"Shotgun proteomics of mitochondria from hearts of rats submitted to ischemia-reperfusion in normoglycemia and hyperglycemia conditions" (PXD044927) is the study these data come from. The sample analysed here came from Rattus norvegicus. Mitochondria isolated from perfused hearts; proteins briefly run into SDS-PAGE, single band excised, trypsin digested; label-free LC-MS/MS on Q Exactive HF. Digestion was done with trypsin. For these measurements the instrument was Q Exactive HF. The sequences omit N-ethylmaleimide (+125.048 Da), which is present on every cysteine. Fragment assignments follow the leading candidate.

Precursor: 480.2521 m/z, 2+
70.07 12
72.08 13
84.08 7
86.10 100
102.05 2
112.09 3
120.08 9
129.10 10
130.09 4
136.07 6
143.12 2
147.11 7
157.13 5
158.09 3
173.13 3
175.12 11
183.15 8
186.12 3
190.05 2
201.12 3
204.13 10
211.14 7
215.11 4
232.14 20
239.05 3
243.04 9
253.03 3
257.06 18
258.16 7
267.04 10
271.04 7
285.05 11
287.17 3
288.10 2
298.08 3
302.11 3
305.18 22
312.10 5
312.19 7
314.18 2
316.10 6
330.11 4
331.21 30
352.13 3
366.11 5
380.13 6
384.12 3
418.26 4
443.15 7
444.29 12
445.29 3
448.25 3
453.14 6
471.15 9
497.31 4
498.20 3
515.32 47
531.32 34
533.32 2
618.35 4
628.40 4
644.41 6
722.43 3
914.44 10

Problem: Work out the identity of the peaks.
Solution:
175.12,y1 +R
232.14,y2 +G
331.21,y3 +V
444.29,y4 +L
531.32,y5 +S
644.41,y6 +L
316.10,b2 +CS
158.09,y1-NH3
215.11,y2-NH3
314.18,y3-NH3
298.08,b2-H2O
498.20,b4-H2O
288.10,a2
173.13,SL-CO internal
201.12,SL internal
72.08,V immonium
86.10,L/I immonium
112.09,R-NH3 immonium

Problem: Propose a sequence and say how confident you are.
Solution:
- CSLSLVGR, 99%

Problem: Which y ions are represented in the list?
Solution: y1, y2, y3, y4, y5 and y6.

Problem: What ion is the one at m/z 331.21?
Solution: m/z 331.21 represents y3, namely the last 3 residues (VGR), charge 1+.